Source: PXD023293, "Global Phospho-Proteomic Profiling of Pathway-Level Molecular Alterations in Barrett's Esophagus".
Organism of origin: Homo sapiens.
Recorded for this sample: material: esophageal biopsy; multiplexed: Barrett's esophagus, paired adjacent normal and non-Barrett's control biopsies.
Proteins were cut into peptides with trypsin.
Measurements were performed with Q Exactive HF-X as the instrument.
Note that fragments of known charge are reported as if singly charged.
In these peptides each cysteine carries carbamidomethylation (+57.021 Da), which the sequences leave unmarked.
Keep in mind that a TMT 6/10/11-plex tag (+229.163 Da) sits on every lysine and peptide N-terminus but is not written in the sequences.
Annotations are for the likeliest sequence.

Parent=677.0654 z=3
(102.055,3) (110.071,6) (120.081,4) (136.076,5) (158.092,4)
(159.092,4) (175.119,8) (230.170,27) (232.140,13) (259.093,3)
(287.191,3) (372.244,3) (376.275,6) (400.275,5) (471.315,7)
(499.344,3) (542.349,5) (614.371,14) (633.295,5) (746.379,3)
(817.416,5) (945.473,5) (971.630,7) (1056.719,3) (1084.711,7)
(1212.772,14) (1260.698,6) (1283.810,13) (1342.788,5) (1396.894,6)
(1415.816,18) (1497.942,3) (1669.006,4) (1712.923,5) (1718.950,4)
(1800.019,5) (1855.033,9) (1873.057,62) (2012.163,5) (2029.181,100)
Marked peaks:
y1+ +R	175.119
y2+ +G	232.140
y6+	633.295
y7+ +L	746.379
y8+ +A	817.416
y9+ +Q	945.473
y11+ +KL	1415.816
b1+ +G	287.191
b2+ +L	400.275
b3+ +V	499.344
b4+ +D	614.371
b5+ +K	971.630
b6+ +L	1084.711
b7+ +Q	1212.772
b8+ +A	1283.810
b9+ +L	1396.894
b10+ +T	1497.942
b12+ +GN	1669.006
y1-NH3+	158.092
a6+	1056.719
p+	2029.181
imm(E)	102.055
cleaved tag	230.170
Sequences that fit:
* GLVDKLQALTGNEGR - 99%
Formula: C82[13C]8H155N23[15N]2O27
Monoisotopic mass: 2028.1733 Da
Mass error: +0.5 ppm
Backbone bonds with an ion: 13 of 14
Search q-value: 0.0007
From protein: Anamorsin (CIAPIN1, Q6FI81)
Location: 27-41
Residues whose order the peaks leave open: G11-N12